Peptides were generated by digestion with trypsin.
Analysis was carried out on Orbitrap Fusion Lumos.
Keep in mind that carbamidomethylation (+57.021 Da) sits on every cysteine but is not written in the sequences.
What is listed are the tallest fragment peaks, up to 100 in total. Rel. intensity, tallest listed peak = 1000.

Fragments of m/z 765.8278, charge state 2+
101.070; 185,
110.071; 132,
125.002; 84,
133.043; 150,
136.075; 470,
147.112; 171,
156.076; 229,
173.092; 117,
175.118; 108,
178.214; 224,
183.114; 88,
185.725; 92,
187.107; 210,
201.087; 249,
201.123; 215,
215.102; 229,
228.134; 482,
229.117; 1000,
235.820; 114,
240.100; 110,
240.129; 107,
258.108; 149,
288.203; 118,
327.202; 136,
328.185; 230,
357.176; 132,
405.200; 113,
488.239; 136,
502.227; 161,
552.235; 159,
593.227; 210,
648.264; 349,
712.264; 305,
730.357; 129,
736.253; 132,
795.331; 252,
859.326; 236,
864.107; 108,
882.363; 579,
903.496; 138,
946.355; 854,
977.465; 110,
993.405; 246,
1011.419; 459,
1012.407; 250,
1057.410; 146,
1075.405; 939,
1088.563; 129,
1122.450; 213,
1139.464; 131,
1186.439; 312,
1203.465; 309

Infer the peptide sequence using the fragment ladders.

Neutral mass 1529.641 Da (precursor m/z 765.8278, 2+).

For the y series, read from the C-terminus and start from water plus a proton (19.018):
y1 147.112: +128.094 = K
y3 405.200: +258.088 = a gap consistent with E + E
y4 552.235: +147.035 = M(+15.99)
y5 712.264: +160.029 = C(+57.02)
y6 859.326: +147.062 = F
y7 946.355: +87.029 = S
y8 1075.405: +129.050 = E
y9 1203.465: +128.060 = Q
What is left from the last y ion to MH+: 327.18 = a gap that this step does not resolve

In the b series, reading runs from the N-terminus and begins at a proton (1.007):
b2 229.117: +228.110 = possibly D + L/I, or E + V, or M + P
b3 328.185: +99.068 = V

From these steps alone: <gap 228.110>VQESFCM[Oxidation]<gap 258.088>K.

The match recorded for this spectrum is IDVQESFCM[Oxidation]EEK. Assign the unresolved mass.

ID accounts for the 228.110 gap (calc. 228.111).
EE accounts for the 258.088 gap (calc. 258.085).
Whole peptide: calculated 1529.638 Da, measured 1529.641.

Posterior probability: 99%
Ion assignments:
imm(Q) 101.070
imm(C(cam)) 133.043
y_1 147.112
internal DV-28 187.107
a_2 201.123
internal DV 215.102
internal VQ 228.134
b_2 229.117
internal QE 258.108
b_3 328.185
internal VQE 357.176
y_3 405.200
y_4 552.235
y_9-18(2+) 593.227
y_5-64 648.264
y_5 712.264
y_6-64 795.331
y_6 859.326
y_7-64 882.363
y_7 946.355
y_8-18 1057.410
y_8 1075.405
y_9-64 1139.464
y_9-17 1186.439
y_9 1203.465